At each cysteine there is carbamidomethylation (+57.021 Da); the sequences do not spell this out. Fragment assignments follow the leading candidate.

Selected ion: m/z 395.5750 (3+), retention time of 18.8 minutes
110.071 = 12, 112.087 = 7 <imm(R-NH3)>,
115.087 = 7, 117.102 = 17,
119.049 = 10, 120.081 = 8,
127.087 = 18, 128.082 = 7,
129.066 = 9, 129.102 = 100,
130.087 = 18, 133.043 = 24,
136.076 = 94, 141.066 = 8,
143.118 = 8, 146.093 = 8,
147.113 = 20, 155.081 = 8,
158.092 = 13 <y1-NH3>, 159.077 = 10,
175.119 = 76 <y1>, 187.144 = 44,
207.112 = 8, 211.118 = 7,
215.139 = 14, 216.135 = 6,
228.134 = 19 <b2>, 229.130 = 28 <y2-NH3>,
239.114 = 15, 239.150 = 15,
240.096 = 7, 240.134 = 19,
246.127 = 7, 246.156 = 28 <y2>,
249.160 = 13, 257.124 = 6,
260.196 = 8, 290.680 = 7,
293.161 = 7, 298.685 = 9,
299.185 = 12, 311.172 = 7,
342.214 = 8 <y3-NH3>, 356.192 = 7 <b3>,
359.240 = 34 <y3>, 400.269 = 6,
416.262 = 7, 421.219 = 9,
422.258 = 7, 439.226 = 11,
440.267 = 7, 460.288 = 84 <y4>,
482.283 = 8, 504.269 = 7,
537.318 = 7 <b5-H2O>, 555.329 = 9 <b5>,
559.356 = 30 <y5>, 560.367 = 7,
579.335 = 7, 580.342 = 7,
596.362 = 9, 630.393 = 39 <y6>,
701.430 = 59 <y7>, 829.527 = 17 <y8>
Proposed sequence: VQQKAAVTLAR - 99%
PTMs: none
Molecular formula: C51H93N17O15
Calculated mass: 1183.7037 Da
Explained intensity: 40%
Measured neutral mass: 1183.703 Da

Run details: Sample conditions: run type: standard. Fragmentation used: HCD. These are synthetic peptides, not a digest.